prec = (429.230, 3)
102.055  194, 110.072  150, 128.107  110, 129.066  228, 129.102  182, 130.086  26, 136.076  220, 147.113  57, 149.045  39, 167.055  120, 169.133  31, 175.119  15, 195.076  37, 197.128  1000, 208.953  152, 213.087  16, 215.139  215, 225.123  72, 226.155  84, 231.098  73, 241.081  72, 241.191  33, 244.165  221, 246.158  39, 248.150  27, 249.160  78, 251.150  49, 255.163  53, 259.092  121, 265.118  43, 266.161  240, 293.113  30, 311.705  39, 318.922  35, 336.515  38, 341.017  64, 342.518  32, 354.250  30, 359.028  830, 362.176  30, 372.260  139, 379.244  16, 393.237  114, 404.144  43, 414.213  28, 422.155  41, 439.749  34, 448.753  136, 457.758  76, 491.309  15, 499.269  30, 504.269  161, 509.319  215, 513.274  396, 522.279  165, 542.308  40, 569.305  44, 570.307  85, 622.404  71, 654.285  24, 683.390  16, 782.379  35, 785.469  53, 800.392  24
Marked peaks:
a1: 102.06
Imm-H: 110.07
y1-H2O: 129.10
y1-NH3: 130.09
Imm-Y: 136.08
y1: 147.11
a2: 215.14
b2-H2O: 225.12
y2-H2O: 226.16
y2: 244.17
y4++: 255.16
y5++: 311.71
y3-H2O: 354.25
y3: 372.26
int(IHK): 379.24
y6++: 393.24
int(EEY-H2O): 404.14
int(YIH): 414.21
int(EEY): 422.16
y7-H2O++: 448.75
y7++: 457.76
y4-H2O: 491.31
y4: 509.32
y8-H2O++: 513.27
y8++: 522.28
int(YIHK): 542.31
y9-NH3++: 570.31
y5: 622.40
y6: 785.47
Proposed peptide: EIEEYIHKPK [confident, 99%]
Modifications: none | Elemental formula: C59H92N14O18 | Monoisotopic mass: 1284.6714 Da | Share of listed intensity explained: 45% | Bond coverage: 8 of 9 | Residues whose order the peaks leave open: E1-I2

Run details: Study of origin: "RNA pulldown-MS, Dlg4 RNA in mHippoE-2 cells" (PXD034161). The sample analysed here came from Mus musculus. Experimental condition: strain: mHippoE-2; material: hippocampal cell line lysate; extract: RNA pulldown, streptavidin-agarose, biotin elution. The digesting enzyme was trypsin. Data acquired on Q Exactive HF.